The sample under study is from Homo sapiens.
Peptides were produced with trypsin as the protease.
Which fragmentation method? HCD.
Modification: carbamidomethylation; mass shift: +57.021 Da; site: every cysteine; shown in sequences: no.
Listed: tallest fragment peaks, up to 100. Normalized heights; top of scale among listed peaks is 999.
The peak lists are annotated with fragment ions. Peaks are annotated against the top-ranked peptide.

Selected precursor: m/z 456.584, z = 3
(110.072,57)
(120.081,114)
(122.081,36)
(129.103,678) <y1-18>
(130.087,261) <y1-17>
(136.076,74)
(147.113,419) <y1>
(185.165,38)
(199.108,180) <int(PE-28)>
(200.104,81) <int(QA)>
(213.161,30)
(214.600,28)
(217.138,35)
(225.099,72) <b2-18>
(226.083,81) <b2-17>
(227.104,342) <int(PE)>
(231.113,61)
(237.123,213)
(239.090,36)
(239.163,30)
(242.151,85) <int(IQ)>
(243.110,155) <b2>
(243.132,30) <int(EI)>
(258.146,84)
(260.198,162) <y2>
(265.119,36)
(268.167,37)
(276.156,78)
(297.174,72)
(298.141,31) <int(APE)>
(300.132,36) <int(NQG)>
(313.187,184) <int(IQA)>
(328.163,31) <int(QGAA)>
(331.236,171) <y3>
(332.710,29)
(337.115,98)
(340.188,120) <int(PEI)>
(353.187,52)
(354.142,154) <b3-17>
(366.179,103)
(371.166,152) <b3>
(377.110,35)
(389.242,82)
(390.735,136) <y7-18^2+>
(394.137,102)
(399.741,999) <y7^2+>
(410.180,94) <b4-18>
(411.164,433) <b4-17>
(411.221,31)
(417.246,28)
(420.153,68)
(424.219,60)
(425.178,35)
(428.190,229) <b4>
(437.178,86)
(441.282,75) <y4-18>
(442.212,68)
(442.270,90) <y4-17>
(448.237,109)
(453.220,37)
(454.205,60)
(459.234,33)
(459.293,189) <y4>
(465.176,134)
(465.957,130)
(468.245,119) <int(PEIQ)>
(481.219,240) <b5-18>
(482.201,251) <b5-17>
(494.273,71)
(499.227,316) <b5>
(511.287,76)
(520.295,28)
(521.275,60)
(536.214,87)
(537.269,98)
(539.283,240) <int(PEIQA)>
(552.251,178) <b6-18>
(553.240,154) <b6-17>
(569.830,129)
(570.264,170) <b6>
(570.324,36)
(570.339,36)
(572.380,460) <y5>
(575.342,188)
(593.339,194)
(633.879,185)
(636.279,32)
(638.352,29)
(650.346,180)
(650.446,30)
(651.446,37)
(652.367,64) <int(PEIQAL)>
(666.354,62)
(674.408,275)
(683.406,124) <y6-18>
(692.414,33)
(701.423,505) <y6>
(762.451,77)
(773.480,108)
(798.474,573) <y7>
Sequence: QNQGAAPEIQALK
Certainty: 99%
Alternatives: none close
Cleavages seen: 11 of 12
Protein: Protein Hook homolog 3 (HOOK3, Q86VS8)
Location: 622-634
Organism: Homo sapiens
Precursor neutral mass: 1366.730 Da